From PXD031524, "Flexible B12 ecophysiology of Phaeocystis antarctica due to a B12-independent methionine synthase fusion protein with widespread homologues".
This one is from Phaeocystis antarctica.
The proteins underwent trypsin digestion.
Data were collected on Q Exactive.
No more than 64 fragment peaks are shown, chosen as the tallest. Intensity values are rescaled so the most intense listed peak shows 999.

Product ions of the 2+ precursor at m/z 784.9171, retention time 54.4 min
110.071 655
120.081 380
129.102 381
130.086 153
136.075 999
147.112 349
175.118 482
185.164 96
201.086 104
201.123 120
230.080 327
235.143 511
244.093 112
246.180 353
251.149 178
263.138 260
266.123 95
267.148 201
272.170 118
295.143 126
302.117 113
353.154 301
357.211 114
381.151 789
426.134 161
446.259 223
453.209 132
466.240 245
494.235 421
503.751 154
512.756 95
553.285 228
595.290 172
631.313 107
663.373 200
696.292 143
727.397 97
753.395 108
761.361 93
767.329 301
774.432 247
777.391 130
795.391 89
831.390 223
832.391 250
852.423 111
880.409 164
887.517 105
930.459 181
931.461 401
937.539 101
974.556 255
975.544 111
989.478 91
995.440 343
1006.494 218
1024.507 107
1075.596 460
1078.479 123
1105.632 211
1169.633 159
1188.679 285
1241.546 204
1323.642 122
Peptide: DGAHLTSLGATVAEVK
Conf.: 99%
Modifications: none
Elemental formula: C67H113N19O24
Share of listed intensity explained: 52%
Backbone bonds with an ion: 12 of 15
Taxon: Phaeocystis antarctica
Residues whose order the peaks leave open: G2-A3, A10-T11, A13-E14
Ions assigned: imm. H at 110.071, y1-H2O+ at 129.102, y1-NH3+ at 130.086, y1+ at 147.112, int(AE) at 201.086, int(SL) at 201.123, b3+ at 244.093, y2+ at 246.180, int(HL) at 251.149, int(GAH) at 266.123, a4+ at 353.154, y3-H2O+ at 357.211, b4+ at 381.151, y4+ at 446.259, a5+ at 466.240, b5+ at 494.235, b11-H2O++ at 503.751, b11++ at 512.756, b12-H2O++ at 553.285, b6+ at 595.290, y13++ at 663.373, y15++ at 727.397, y8+ at 774.432, b8-H2O+ at 777.391, b8+ at 795.391, b9+ at 852.423, y9+ at 887.517, y10+ at 974.556, b11-H2O+ at 1006.494, b11+ at 1024.507, y11+ at 1075.596, y12+ at 1188.679, b14+ at 1323.642